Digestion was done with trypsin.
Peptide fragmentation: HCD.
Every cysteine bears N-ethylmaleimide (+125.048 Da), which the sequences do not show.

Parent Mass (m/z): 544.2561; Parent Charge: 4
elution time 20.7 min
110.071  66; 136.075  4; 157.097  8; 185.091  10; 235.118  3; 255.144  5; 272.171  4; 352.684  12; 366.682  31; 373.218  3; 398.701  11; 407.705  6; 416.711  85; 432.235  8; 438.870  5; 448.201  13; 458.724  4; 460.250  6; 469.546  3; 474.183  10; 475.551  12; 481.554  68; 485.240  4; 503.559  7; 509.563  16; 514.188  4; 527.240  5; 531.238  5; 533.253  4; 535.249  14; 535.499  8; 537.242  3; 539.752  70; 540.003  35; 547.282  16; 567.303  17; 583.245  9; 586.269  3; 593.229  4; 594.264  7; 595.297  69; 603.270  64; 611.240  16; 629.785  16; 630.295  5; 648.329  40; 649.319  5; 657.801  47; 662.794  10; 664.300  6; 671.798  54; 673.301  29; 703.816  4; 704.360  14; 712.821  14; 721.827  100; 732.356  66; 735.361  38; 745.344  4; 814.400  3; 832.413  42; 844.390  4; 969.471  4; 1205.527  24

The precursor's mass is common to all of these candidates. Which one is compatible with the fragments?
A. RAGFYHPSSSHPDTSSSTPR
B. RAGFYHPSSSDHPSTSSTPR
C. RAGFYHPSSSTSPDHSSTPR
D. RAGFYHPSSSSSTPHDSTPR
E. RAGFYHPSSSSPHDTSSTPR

B: RAGFYHPSSSDHPSTSSTPR. b and y ion matches: 16 for A, 26 for B, 15 for C, 14 for D and 17 for E.

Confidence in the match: confident, 99%
Annotated peaks: 110.071 imm(H), 136.075 imm(Y), 157.097 int PS-CO, 185.091 int PS, 235.118 int HP, 255.144 y(2)-NH3, 272.171 y(2), 366.682 b(6)^2, 373.218 y(3), 407.705 y(8)-H2O^2, 416.711 y(8)^2, 432.235 b(4), 448.201 b(12)^3, 458.724 b(8)^2, 460.250 y(4), 474.183 int PSSSD, 481.554 y(14)^3, 485.240 y(9)^2, 509.563 b(14)^3, 527.240 y(15)^3, 537.242 b(10)-NH3^2, 539.752 prec-H2O^4, 540.003 prec-NH3^4, 547.282 y(5), 567.303 a(5), 586.269 y(11)^2, 594.264 b(11)-H2O^2, 595.297 b(5), 603.270 b(11)^2, 611.240 int PSSSDH, 629.785 y(12)^2, 648.329 y(6), 662.794 b(12)-H2O^2, 664.300 y(13)-H2O^2, 671.798 b(12)^2, 673.301 y(13)^2, 704.360 a(6), 712.821 y(14)-H2O^2, 721.827 y(14)^2, 732.356 b(6), 735.361 y(7), 814.400 y(8)-H2O, 832.413 y(8), 969.471 y(9), 1205.527 b(11)